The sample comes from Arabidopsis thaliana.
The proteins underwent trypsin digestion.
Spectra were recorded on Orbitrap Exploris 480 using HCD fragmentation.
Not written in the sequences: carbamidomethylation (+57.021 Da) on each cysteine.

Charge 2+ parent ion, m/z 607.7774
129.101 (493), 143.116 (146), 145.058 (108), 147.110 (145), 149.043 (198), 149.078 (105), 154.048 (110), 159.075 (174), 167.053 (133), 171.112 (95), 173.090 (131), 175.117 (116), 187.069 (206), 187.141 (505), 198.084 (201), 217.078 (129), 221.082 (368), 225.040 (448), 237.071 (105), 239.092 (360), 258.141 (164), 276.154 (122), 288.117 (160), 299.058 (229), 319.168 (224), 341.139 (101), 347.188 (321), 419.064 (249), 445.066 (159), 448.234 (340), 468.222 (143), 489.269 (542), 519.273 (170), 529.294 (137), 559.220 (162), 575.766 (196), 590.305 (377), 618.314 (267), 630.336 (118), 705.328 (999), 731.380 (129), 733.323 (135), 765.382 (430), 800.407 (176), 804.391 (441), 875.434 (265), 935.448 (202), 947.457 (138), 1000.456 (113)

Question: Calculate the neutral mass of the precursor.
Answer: 1213.540 Da; that is (m/z − 1.00728) times 2.

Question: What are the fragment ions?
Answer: 489.27 = y5; 765.38 = y7; 618.31 = y6; 319.17 = y3; 935.45 = y9-CH4SO; 198.08 = b3-H2O; 175.12 = y1; 145.06 = b2

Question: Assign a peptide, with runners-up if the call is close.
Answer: {"GSASM[+15.9949]FEGIGSR": "confident, 99%"}

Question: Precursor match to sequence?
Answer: The error is +0.4 ppm relative to the theoretical m/z of 607.7771.

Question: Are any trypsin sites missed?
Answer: No, none.

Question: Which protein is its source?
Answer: DEAD-box ATP-dependent RNA helicase 53, mitochondrial (RH53, Q9LUW5), residues 482 to 493; the same sequence is also encoded elsewhere (other genes: 2).

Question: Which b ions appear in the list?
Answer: b2.